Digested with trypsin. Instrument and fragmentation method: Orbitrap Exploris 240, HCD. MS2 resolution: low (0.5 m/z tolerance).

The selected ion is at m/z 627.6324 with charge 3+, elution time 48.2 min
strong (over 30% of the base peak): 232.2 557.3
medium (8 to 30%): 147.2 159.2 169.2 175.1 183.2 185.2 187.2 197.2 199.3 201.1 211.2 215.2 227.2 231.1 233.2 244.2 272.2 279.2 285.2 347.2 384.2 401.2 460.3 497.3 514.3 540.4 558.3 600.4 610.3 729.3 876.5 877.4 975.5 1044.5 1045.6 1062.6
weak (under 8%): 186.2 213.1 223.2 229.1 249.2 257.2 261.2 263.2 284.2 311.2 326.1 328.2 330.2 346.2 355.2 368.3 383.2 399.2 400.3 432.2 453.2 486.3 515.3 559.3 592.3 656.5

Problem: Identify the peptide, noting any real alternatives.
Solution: DDDVFHFVSYVPIDGR [0.99]

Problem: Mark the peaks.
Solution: 175.1 (y1) | 213.1 (b2-18) | 231.1 (b2) | 232.2 (y2) | 279.2 (y5^2) | 328.2 (b3-18) | 330.2 (y3-17) | 346.2 (b3) | 347.2 (y3) | 460.3 (y4) | 557.3 (y5) | 558.3 (y5 13C) | 592.3 (b5) | 656.5 (y6) | 729.3 (b6) | 876.5 (b7) | 877.4 (b7 13C) | 975.5 (b8) | 1044.5 (b9-18) | 1045.6 (b9-18 13C) | 1062.6 (b9)